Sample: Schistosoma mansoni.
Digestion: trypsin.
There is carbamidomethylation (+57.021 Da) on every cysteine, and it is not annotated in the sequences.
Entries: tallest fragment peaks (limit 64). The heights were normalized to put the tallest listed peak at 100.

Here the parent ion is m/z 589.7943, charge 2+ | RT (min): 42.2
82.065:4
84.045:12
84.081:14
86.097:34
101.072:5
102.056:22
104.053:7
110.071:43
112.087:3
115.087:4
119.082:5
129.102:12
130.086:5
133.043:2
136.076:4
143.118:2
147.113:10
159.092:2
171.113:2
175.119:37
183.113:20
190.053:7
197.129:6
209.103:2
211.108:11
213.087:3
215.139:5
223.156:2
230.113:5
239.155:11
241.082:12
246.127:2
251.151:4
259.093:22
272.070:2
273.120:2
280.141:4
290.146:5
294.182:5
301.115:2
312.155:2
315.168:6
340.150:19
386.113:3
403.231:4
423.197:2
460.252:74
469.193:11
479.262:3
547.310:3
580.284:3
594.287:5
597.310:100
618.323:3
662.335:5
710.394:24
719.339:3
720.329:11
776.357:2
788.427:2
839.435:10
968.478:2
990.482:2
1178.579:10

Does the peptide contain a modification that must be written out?
Yes. Mods: cyclisation to pyroglutamate on the N-terminus.

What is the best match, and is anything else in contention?
(pyro)-QVEEIHGLDR (99%)

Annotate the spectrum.
- a1, 84.05
- immonium L/I, 86.10
- immonium Q, 101.07
- immonium E, 102.06
- immonium H, 110.07
- immonium R-17, 112.09
- int. GL-28, 143.12
- int. GL, 171.11
- y1, 175.12
- a2, 183.11
- b2, 211.11
- int. IH-28, 223.16
- int. EE-18, 241.08
- int. IH, 251.15
- int. EE, 259.09
- y2-17, 273.12
- y2, 290.15
- a3, 312.16
- b3, 340.15
- y3, 403.23
- int. HGLD, 423.20
- y4, 460.25
- b4, 469.19
- y5-17, 580.28
- y5, 597.31
- y6, 710.39
- b6, 719.34
- b7, 776.36
- y7, 839.44
- y8, 968.48
- precursor, 1178.58

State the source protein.
cystathionine beta-synthase (G4LXX5), residues 460 to 469.

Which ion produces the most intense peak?
The peak at m/z 597.310 comes from y5, that is, the last 5 residues (HGLDR), charge 1+.

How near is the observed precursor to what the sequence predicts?
The mass error is +1.1 ppm, as the calculated m/z is 589.7937.

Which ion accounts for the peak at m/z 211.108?
m/z 211.108, ion b2, the first 2 residues (QV), charge 1+.